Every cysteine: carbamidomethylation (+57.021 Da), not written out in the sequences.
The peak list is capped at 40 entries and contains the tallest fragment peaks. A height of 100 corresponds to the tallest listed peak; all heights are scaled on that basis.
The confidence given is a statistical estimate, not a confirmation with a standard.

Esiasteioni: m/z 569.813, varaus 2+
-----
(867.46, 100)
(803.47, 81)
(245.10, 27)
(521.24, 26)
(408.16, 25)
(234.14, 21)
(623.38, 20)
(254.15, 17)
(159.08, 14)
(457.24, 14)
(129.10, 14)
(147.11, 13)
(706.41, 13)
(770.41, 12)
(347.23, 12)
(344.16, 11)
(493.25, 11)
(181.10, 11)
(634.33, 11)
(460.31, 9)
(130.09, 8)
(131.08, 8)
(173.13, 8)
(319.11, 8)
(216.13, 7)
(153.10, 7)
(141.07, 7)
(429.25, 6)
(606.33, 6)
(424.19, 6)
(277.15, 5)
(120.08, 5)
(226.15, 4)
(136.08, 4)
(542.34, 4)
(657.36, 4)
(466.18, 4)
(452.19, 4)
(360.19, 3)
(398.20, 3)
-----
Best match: ASLPM(ox)YLLSK
Certainty: 99%
Mods: oxidation on M5
Chemical formula: C52H87N11O15S
Theoretical neutral mass: 1137.6104 Da
Backbone bonds with an ion: 8 of 9
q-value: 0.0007
Marked peaks:
129.10	y(1)-H2O
130.09	y(1)-NH3
131.08	a(2)
136.08	immonium Y
141.07	b(2)-H2O
147.11	y(1)
159.08	b(2)
216.13	y(2)-H2O
234.14	y(2)
245.10	internal-PM(ox)
254.15	b(3)-H2O
277.15	internal-YL
347.23	y(3)
408.16	internal-PM(ox)Y
424.19	internal-M(ox)YL
460.31	y(4)
521.24	internal-LPM(ox)Y
623.38	y(5)
634.33	internal-PM(ox)YLL
706.41	y(6)-CH4SO
770.41	y(6)
803.47	y(7)-CH4SO
867.46	y(7)

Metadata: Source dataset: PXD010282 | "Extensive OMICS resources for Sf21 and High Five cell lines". Species in the dataset: Spodoptera frugiperda and Trichoplusia ni. The sample: strain: Sf21; material: cells; extract: tryptic peptides, high pH reversed-phase prefractionated; method: MaxQuant Andromeda peak list, HCD FTMS. Enzyme used for proteolysis: trypsin. Charge deconvolution was applied to those fragments whose charge was readable.